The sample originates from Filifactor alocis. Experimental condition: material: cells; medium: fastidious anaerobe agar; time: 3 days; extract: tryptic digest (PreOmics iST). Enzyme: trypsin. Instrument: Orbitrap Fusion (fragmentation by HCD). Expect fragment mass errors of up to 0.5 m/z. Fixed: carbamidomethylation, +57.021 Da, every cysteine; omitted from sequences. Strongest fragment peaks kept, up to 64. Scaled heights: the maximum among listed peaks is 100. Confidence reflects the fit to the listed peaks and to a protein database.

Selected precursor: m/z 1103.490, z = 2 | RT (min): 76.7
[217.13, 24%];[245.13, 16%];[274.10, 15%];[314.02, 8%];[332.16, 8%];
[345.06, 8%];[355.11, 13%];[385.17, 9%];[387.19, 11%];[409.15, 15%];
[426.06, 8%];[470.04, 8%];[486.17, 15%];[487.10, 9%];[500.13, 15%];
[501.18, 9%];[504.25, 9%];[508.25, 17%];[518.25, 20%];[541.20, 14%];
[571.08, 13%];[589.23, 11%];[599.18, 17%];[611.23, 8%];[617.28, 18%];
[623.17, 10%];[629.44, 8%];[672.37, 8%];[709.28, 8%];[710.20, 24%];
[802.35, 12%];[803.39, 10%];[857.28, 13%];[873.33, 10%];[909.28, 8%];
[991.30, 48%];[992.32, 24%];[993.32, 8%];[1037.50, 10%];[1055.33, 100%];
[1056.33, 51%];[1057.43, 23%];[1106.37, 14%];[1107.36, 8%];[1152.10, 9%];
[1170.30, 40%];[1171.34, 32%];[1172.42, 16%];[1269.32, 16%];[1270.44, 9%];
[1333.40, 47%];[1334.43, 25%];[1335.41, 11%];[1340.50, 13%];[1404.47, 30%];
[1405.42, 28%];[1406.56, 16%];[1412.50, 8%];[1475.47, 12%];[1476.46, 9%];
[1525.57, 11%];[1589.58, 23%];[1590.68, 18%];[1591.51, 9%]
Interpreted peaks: 409.15 y3, 508.25 y4, 623.17 y5, 710.20 y6, 857.28 y7, 1055.33 y9, 1170.30 y10, 1333.40 y11, 1404.47 y12, 1475.47 y13, 1589.58 y14, 245.13 b2, 332.16 b3, 518.25 b5, 617.28 b6, 802.35 b8, 873.33 b9, 314.02 b3-H2O, 385.17 b4-H2O, 500.13 b5-H2O, 599.18 b6-H2O, 217.13 a2, 589.23 a6, 1056.33 y9+i, 1171.34 y10+i, 1334.43 y11+i, 1405.42 y12+i, 1476.46 y13+i, 1590.68 y14+i
Assignment: MLSADVNAAYDPTFSDVM[+15.9949]DK [99%]
Calculated mass: 2204.9606 Da | Explained intensity: 60% | Cleavages seen: 14 of 19 | Source protein: M18 family aminopeptidase (HMPREF0389_00449, D6GS92) | Protein positions: 329-348 | Organism: Filifactor alocis | Measured neutral mass: 2204.965 Da | Order not shown by the fragments: M1-L2, A4-D5, P12-T13, M18-K20